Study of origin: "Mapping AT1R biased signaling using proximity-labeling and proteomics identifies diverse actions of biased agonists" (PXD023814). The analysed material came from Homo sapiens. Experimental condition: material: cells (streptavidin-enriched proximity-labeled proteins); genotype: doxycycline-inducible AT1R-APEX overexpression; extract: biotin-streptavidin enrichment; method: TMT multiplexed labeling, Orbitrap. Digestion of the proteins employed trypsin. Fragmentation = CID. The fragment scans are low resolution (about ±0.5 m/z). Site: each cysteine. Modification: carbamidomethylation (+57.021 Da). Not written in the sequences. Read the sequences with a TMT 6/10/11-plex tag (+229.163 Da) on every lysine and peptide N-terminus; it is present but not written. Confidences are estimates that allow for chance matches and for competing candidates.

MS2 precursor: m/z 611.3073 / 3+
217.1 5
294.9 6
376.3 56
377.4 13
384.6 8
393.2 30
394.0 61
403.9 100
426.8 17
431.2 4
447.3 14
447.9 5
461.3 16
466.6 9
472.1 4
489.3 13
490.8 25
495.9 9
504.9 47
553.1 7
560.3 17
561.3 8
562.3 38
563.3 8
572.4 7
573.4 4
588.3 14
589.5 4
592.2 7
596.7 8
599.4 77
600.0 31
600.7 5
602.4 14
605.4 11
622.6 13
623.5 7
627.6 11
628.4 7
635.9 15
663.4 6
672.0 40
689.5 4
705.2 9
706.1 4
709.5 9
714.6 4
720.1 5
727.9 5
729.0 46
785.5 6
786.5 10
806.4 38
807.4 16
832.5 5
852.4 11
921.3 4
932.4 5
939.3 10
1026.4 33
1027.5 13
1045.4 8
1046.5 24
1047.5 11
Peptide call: EDCAFSSPFWK
ID confidence: very high
Formula: C79[13C]8H124N16[15N]2O23S
Theoretical neutral mass: 1830.9017 Da
Precursor mass error: -0.9 ppm
Share of listed intensity explained: 54%
Bond coverage: 8 of 10
Source protein: Stonin-1 (STON1, Q9Y6Q2)
Location: 178-188
Observed mass: 1830.900 Da
Fragment ions:
376.3	y1 +K
562.3	y2 +W
709.5	y3 +F
806.4	y4 +P
403.9	y4(2+)
447.3	y5(2+) +S
490.8	y6(2+) +S
600.0	y8(2+) +AF
705.2	b4
852.4	b5 +F
426.8	b5(2+)
939.3	b6 +S
1026.4	b7 +S
635.9	b9(2+) +PF
729.0	b10(2+) +W
921.3	b6-18
461.3	b6-18(2+)
504.9	b7-18(2+)
605.4	parent-18(3+)
377.4	y1 iso1
563.3	y2 iso1
706.1	b4 iso1
807.4	y4 iso1
1027.5	b7 iso1